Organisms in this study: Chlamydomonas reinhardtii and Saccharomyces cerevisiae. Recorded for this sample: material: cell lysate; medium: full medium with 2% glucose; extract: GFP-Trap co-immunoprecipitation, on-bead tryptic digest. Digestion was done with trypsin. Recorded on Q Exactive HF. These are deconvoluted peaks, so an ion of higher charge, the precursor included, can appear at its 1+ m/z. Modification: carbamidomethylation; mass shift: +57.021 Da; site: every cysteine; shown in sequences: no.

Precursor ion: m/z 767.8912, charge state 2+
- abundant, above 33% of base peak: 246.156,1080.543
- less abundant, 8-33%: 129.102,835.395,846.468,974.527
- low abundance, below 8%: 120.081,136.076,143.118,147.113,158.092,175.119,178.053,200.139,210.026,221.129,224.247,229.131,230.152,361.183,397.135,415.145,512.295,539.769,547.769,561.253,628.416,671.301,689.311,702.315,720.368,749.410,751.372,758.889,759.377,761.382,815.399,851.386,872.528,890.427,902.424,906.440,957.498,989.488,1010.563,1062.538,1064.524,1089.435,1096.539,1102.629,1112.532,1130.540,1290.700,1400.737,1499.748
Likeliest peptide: EDSTKQPSTSSLVR
Confidence: very likely, 90%
Modified residues: none
Bonds covered: 6 of 13
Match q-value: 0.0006
Protein match: rRNA biogenesis protein RRP5 (RRP5, Q05022)
Location: 18-31
Matched peaks: 158.09 [y(1)-NH3], 175.12 [y(1)], 415.15 [b(4)-H2O], 561.25 [b(5)], 671.30 [b(6)-H2O], 689.31 [b(6)], 749.41 [y(7)], 758.89 [p-H2O 2+], 759.38 [p-NH3 2+], 846.47 [y(8)], 957.50 [y(9)-NH3], 974.53 [y(9)], 1102.63 [y(10)], 1290.70 [y(12)]